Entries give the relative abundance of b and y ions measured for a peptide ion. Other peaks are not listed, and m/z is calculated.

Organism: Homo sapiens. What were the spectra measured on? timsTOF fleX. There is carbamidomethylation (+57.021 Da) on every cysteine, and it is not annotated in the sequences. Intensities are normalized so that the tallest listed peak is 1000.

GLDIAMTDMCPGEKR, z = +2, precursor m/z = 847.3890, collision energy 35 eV
286.14	574 (b3+)
303.21	1000 (y2+)
470.26	426 (b5+)
489.28	508 (y4+)
586.33	656 (y5+)
746.36	959 (y6+)
817.38	820 (b8+)
877.40	787 (y7+)
948.42	82 (b9+)
992.43	213 (y8+)
1093.48	361 (y9+)
1108.45	549 (b10+)
1224.52	459 (y10+)
1295.55	271 (y11+)

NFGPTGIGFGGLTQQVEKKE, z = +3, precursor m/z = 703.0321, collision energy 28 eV
262.12	428 (b2+)
319.14	312 (b3+)
404.25	249 (y3+)
533.29	497 (y4+)
580.32	405 (y10++)
632.36	231 (y5+)
710.88	1000 (y13++)
760.42	283 (y6+)
795.93	358 (y15++)
846.45	202 (y16++)
888.48	277 (y7+)
894.98	387 (y17++)
923.49	954 (y18++)
997.02	538 (y19++)
1159.63	468 (y10+)
1216.65	277 (y11+)
1420.74	220 (y13+)

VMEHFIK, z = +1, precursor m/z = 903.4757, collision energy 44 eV
360.16	428 (b3+)
407.27	472 (y3+)
497.22	317 (b4+)
544.32	397 (y4+)
644.29	1000 (b5+)
673.37	559 (y5+)
757.37	304 (b6+)